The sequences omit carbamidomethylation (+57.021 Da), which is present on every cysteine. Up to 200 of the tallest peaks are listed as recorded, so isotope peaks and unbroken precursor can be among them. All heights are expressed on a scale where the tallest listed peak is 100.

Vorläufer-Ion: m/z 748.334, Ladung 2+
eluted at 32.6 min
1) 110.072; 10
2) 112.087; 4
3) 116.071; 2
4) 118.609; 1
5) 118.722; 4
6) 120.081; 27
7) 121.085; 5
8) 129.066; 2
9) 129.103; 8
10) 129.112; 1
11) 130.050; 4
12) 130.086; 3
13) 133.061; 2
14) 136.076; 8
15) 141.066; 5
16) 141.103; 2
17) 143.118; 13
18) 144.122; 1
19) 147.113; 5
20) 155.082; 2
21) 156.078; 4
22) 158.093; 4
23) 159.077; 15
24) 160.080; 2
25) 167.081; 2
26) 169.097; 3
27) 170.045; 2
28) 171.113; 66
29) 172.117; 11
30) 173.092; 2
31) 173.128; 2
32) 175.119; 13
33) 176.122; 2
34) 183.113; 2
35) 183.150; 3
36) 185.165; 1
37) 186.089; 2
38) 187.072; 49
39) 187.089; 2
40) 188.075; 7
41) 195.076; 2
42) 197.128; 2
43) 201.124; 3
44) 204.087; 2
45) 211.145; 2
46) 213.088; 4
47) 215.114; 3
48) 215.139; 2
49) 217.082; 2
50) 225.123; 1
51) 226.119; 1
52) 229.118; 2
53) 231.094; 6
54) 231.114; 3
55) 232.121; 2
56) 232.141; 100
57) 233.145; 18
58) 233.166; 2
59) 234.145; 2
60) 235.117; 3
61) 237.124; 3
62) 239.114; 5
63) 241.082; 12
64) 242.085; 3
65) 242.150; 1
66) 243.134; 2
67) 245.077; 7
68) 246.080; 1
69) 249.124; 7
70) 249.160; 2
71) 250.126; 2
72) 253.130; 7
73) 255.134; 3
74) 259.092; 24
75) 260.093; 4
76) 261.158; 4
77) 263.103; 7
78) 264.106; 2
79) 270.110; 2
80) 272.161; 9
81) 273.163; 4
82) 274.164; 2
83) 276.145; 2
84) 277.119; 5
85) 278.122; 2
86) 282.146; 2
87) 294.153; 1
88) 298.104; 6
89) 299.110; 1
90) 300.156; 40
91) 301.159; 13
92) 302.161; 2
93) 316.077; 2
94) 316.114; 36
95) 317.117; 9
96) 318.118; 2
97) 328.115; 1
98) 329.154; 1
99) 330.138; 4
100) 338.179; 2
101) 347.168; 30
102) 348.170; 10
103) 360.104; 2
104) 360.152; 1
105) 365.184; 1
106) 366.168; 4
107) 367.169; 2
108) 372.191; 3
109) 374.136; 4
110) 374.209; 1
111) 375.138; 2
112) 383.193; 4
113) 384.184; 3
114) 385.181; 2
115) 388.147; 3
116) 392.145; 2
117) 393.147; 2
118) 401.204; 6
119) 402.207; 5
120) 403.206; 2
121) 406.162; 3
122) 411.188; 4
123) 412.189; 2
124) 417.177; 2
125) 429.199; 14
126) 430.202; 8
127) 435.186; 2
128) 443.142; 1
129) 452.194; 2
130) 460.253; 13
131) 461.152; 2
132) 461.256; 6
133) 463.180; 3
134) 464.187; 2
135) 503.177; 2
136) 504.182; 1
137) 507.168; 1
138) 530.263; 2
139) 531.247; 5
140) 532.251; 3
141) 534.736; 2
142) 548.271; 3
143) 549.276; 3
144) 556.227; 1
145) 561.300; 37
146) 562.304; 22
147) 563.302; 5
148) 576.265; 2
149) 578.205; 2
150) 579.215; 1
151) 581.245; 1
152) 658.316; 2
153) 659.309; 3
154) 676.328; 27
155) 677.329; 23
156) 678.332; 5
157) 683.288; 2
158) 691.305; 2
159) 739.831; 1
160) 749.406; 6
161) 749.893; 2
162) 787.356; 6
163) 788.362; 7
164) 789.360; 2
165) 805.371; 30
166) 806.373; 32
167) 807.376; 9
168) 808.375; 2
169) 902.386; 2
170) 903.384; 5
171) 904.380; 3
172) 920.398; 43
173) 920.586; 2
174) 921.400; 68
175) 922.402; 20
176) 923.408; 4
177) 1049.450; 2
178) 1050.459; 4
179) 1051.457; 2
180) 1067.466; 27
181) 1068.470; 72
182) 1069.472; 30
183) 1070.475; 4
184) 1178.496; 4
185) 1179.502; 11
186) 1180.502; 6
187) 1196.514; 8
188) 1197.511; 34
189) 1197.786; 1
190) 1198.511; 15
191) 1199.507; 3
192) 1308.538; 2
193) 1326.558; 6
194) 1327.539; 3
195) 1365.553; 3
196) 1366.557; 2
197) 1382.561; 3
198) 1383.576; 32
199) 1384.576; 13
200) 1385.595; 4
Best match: LGEEFDEDTLDGR
Certainty: confident
PTMs: none; Molecular formula: C62H94N16O27; Explained intensity: 63%; Cleavages seen: 12 of 12; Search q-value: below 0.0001; Source protein: Fatty acid-binding protein, muscle (P41509); Residues: 69-81
Marked peaks:
m/z 112.087: imm(R-NH3)
m/z 120.081: imm(F)
m/z 121.085: imm(F)+i
m/z 129.112: imm(R)
m/z 143.118: a2
m/z 144.122: a2+i
m/z 158.093: y1-NH3
m/z 159.077: int. GE-CO
m/z 160.080: int. GE-CO+i
m/z 171.113: b2
m/z 172.117: b2+i
m/z 175.119: y1
m/z 176.122: y1+i
m/z 187.072: int. GE
m/z 188.075: int. GE+i
m/z 197.128: int. TL-H2O
m/z 201.124: int. LD-CO
m/z 215.114: y2-NH3
m/z 215.139: int. TL
m/z 217.082: int. DT
m/z 229.118: int. LD
m/z 232.141: y2
m/z 233.145: y2+i
m/z 234.145: y2+2i
m/z 241.082: int. EE-H2O
m/z 242.085: int. EE-H2O+i
m/z 245.077: int. DE
m/z 246.080: int. DE+i
m/z 249.124: int. EF-CO
m/z 250.126: int. EF-CO+i
m/z 259.092: int. EE
m/z 260.093: int. EE+i
m/z 263.103: int. FD
m/z 264.106: int. FD+i
m/z 272.161: a3
m/z 273.163: a3+i
m/z 274.164: a3+2i
m/z 277.119: int. EF
m/z 278.122: int. EF+i
m/z 282.146: b3-H2O
m/z 298.104: int. GEE-H2O
m/z 299.110: int. GEE-H2O+i
m/z 300.156: b3
m/z 301.159: b3+i
m/z 302.161: b3+2i
m/z 316.114: int. GEE
m/z 317.117: int. GEE+i
m/z 318.118: int. GEE+2i
m/z 329.154: y3-H2O
m/z 330.138: y3-NH3
m/z 347.168: y3
m/z 348.170: y3+i
m/z 360.104: int. DED
m/z 374.136: int. EFD-H2O
m/z 375.138: int. EFD-H2O+i
m/z 392.145: int. EFD
m/z 401.204: a4
m/z 406.162: int. EEF
m/z 411.188: b4-H2O
m/z 412.189: b4-H2O+i
m/z 429.199: b4
m/z 430.202: b4+i
m/z 452.194: y8-NH3(2+)
m/z 460.253: y4
m/z 461.152: int. DEDT
m/z 461.256: y4+i
m/z 463.180: int. GEEF
m/z 464.187: int. GEEF+i
m/z 548.271: a5
m/z 561.300: y5
m/z 562.304: y5+i
m/z 563.302: y5+2i
m/z 576.265: b5
m/z 658.316: y6-H2O
m/z 676.328: y6
m/z 677.329: y6+i
m/z 678.332: y6+2i
m/z 787.356: y7-H2O
m/z 805.371: y7
m/z 806.373: y7+i
m/z 807.376: y7+2i
m/z 808.375: y7+3i
m/z 902.386: y8-H2O
m/z 920.398: y8
m/z 1049.450: y9-H2O
m/z 1067.466: y9
m/z 1178.496: y10-H2O
m/z 1196.514: y10
m/z 1365.553: y12-NH3
m/z 1366.557: y12-NH3+i
m/z 1382.561: y12

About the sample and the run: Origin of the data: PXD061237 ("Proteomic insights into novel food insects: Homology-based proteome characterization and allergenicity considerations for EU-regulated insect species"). Sample conditions: material: dried whole insect powder. The proteins were cleaved with trypsin. Spectra were acquired on Q Exactive HF.